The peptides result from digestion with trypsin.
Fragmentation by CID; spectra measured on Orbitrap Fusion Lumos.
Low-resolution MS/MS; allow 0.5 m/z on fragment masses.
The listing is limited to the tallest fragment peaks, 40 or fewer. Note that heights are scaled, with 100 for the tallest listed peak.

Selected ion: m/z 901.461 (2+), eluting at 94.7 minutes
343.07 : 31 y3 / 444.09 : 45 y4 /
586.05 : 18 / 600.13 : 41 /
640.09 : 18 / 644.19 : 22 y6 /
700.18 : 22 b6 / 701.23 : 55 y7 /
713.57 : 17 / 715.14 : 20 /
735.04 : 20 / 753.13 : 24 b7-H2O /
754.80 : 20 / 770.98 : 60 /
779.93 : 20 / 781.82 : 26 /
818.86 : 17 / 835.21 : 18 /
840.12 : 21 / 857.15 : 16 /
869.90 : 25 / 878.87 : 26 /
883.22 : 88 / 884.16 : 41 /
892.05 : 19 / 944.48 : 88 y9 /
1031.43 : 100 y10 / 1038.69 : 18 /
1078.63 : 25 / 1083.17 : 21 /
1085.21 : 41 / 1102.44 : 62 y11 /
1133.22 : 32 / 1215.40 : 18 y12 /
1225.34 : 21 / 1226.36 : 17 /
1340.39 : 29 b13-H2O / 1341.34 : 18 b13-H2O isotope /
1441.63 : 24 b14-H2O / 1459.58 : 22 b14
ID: LGSTC(+125.05)LASGWGSITPVK
Confidence: secure
Theoretical neutral mass: 1800.9080 Da
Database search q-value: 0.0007
From protein: Kallikrein-1 (Klk1, P15947)
Protein positions: 148-164
Organism: Mus musculus
Precursor neutral mass: 1800.907 Da
Stretches of unproven order: L1-C5, G9-W10, S12-I13, P15-K17